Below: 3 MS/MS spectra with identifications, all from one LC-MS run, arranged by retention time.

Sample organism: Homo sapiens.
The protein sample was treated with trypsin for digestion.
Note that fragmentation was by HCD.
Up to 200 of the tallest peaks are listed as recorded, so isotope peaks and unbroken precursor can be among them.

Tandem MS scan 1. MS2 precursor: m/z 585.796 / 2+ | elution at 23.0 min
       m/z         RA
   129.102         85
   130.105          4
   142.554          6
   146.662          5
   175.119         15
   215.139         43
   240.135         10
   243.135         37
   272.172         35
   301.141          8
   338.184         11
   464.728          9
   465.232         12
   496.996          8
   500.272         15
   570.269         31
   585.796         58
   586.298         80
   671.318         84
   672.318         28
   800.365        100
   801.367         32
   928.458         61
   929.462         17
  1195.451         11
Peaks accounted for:
ion	m/z
y1	175.12
y2	338.18
y4	570.27
y5	671.32
y6	800.37
y7	928.46
y7^2+	464.73
b2	243.14
b4	500.27
a2	215.14
parent^2+	585.80
parent^2+ iso1	586.30
y5 iso1	672.32
y6 iso1	801.37
y7 iso1	929.46
Candidate sequences:
1. LEKETTMYR (secure, 99%)

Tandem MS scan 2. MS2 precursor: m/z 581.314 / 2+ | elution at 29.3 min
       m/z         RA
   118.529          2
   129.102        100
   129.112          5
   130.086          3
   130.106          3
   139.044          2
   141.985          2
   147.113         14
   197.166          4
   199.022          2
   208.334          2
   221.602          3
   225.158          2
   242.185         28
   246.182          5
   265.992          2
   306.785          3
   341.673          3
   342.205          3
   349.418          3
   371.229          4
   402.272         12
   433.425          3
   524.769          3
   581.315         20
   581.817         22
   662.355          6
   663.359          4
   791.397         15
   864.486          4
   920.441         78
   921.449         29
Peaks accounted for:
ion	m/z
y1	147.11
y2	246.18
y4	402.27
y6	662.36
y7	791.40
y8	920.44
y9^2+	524.77
b2	242.19
b3	371.23
y1-H2O	129.10
y1-NH3	130.09
b2-NH3	225.16
parent^2+	581.32
y1-H2O iso1	130.11
parent^2+ iso1	581.82
y6 iso1	663.36
y8 iso1	921.45
Candidate sequences:
1. LKEEMEGVVK (secure, 99%)

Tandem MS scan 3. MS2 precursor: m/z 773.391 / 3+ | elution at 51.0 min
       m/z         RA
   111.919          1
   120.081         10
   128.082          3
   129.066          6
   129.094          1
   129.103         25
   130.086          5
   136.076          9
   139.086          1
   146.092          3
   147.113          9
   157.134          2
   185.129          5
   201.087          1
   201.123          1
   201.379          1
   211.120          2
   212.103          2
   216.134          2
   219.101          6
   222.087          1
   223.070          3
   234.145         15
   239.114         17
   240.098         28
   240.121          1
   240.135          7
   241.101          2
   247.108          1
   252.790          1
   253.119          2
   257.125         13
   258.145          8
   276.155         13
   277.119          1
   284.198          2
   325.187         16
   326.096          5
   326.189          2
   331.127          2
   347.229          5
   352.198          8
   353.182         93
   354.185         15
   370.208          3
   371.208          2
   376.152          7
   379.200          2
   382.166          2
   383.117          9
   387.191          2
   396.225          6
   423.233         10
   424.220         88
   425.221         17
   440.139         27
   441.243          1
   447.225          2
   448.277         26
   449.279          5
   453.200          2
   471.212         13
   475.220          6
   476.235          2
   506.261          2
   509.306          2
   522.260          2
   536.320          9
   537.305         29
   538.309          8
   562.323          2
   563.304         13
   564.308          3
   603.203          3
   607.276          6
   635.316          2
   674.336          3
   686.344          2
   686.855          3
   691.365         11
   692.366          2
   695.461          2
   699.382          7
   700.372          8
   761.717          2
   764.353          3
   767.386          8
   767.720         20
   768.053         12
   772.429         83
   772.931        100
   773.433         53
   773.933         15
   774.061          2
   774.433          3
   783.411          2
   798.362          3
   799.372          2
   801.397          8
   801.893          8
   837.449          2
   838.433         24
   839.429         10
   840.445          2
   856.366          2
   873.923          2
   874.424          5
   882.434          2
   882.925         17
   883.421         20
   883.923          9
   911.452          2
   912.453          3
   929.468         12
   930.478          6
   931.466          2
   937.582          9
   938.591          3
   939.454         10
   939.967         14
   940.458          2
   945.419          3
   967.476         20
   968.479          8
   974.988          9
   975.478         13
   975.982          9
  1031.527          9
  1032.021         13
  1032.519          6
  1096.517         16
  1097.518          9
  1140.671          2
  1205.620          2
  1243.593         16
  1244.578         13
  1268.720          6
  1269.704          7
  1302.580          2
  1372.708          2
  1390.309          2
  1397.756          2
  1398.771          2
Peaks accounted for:
ion	m/z
y1	147.11
y2	234.15
y3	347.23
y4	448.28
y5	563.30
y6	691.37
y7	838.43
y8	967.48
y9	1096.52
y10	1243.59
y11^2+	686.34
y13^2+	801.40
y14^2+	882.93
y15^2+	939.45
y16^2+	974.99
y17^2+	1031.53
b2	257.13
b3	370.21
b4	441.24
y1-H2O	129.10
y1-NH3	130.09
y2-H2O	216.13
y6-NH3	674.34
y14-H2O^2+	873.92
b2-H2O	239.11
b2-NH3	240.10
b3-H2O	352.20
b3-NH3	353.18
b4-H2O	423.23
b4-NH3	424.22
b5-H2O	536.32
b5-NH3	537.31
b6-H2O	699.38
b6-NH3	700.37
b8-H2O	929.47
b10-NH3	1205.62
parent-H2O^3+	767.39
parent-NH3^3+	767.72
LA-CO internal	157.13
LA internal	185.13
LS internal	201.12
EK-H2O internal	240.14
EK internal	258.15
FE internal	277.12
TEKF internal	506.26
YTEK internal	522.26
Imm-F	120.08
Imm-Y	136.08
b2-NH3 iso1	241.10
b3-NH3 iso1	354.19
b3 iso1	371.21
b4-NH3 iso1	425.22
y4 iso1	449.28
b5-NH3 iso1	538.31
y5 iso1	564.31
y6 iso1	692.37
parent-NH3^3+ iso1	768.05
y13^2+ iso1	801.89
y7 iso1	839.43
y14^2+ iso1	883.42
y14^2+ iso2	883.92
b8-H2O iso1	930.48
y8 iso1	968.48
y17^2+ iso1	1032.02
y17^2+ iso2	1032.52
y9 iso1	1097.52
Candidate sequences:
1. QQLALYTEKFEEFQN(deam)TLSK (probable, 95%)
2. QQLALYTEKFEEFQ(deam)NTLSK (outside chance, 5%)